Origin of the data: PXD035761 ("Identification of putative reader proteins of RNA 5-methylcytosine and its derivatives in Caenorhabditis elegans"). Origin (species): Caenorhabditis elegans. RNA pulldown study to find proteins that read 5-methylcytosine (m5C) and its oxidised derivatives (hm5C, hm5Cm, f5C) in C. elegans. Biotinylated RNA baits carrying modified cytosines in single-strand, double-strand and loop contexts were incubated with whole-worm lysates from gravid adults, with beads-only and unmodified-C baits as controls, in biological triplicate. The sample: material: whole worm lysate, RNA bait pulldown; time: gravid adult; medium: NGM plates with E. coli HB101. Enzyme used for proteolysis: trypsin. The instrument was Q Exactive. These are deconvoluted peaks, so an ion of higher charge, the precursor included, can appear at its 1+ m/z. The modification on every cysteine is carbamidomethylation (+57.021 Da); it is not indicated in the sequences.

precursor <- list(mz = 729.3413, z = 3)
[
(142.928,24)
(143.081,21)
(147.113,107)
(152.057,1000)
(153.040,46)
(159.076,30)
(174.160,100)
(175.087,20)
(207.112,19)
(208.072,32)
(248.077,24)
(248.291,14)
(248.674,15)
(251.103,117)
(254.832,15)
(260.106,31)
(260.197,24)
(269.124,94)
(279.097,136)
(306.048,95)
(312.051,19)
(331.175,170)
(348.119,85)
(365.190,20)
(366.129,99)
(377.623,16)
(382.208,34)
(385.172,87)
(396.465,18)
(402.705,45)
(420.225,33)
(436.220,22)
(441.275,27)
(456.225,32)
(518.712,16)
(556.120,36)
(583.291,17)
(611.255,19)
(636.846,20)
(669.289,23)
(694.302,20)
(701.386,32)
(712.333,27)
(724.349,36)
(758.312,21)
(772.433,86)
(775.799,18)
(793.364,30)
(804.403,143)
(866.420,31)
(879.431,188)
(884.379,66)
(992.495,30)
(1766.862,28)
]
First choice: NHIMDLCIECQANQAAGLK (very likely)
PTMs: only the fixed ones; Molecular formula: C89H148N28O30S3; Monoisotopic mass: 2185.0078 Da; Matched intensity: 11%; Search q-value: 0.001
Assignments: 147.11 [y1] | 772.43 [y8] | 884.38 [b7] | 724.35 [b6] | 701.39 [y7] | 260.20 [y2] | 365.19 [b3] | 611.26 [b5]